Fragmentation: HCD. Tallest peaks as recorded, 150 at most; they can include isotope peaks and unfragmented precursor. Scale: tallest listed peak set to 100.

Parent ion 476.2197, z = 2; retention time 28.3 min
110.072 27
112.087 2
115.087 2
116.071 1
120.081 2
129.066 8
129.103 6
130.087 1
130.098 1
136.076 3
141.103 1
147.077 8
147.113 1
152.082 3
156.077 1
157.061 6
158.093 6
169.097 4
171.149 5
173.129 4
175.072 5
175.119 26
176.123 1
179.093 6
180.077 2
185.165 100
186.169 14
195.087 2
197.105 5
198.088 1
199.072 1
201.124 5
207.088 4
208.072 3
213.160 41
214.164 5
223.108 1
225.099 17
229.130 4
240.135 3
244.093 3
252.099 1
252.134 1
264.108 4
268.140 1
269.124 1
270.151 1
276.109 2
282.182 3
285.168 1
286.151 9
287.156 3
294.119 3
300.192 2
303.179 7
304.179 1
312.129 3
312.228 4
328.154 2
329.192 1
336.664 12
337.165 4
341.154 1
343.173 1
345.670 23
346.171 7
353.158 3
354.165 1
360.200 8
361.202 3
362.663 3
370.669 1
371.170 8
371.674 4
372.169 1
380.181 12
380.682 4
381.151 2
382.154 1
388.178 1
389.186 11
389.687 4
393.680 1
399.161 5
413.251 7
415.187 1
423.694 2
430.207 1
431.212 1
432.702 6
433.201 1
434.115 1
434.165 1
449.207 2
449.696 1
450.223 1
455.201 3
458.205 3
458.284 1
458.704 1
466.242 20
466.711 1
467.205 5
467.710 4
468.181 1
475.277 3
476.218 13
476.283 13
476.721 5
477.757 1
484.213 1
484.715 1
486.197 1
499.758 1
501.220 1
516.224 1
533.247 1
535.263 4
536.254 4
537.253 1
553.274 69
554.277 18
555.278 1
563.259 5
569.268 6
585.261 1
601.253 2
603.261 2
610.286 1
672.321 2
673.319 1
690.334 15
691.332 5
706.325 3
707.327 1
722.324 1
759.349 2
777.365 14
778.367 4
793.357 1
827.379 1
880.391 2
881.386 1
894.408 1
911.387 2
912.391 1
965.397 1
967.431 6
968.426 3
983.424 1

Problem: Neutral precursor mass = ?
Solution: 950.425 Da, calculated as (m/z − 1.00728) × 2.

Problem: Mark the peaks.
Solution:
  110.072 immonium H
  112.087 immonium R-NH3
  136.076 immonium Y
  147.077 a2+
  157.061 b2-H2O+
  158.093 y1-NH3+
  175.072 b2+
  175.119 y1+
  176.123 y1+ isotope
  197.105 int. SH-CO
  207.088 int. SH-H2O
  225.099 int. SH
  244.093 b3-H2O+
  285.168 y2-H2O+
  286.151 y2-NH3+
  287.156 y2-NH3+ isotope
  294.119 int. SSH-H2O
  303.179 y2+
  312.129 int. SSH
  336.664 y5-H2O++
  337.165 y5-H2O++ isotope
  345.670 y5++
  346.171 y5++ isotope
  371.170 a4+
  380.181 y6-H2O++
  380.682 y6-H2O++ isotope
  381.151 b4-H2O+
  389.186 y6++
  389.687 y6++ isotope
  399.161 b4+
  423.694 y7-H2O++
  432.702 y7++
  433.201 y7++ isotope
  466.242 y3+
  468.181 b5-H2O+
  476.218 prec++
  476.721 prec++ isotope
  486.197 b5+
  516.224 int. HSYQ
  535.263 y4-H2O+
  553.274 y4+
  554.277 y4+ isotope
  555.278 y4+ 2nd isotope
  672.321 y5-H2O+
  673.319 y5-H2O+ isotope
  690.334 y5+
  691.332 y5+ isotope
  759.349 y6-H2O+
  777.365 y6+
  778.367 y6+ isotope

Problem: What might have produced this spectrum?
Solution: SSSHSYQR
How sure: firm